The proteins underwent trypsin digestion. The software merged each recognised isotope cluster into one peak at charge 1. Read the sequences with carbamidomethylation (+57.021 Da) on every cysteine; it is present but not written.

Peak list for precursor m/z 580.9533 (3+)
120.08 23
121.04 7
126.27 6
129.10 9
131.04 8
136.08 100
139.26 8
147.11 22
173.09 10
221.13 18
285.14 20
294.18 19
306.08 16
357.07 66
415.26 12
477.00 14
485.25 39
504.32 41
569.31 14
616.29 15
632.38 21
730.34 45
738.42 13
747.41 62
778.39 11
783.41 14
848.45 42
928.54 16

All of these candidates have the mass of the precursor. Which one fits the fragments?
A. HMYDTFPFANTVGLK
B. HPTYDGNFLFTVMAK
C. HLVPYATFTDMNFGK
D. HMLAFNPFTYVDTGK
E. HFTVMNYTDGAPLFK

HFTVMNYTDGAPLFK, listed as E.

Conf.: 0.99
What each peak is: 147.11 (y1), 294.18 (y2), 504.32 (y4), 632.38 (y6), 747.41 (y7), 848.45 (y8), 285.14 (b2), 485.25 (b4), 616.29 (b5), 730.34 (b6), 129.10 (y1-H2O), 120.08 (immonium F), 136.08 (immonium Y)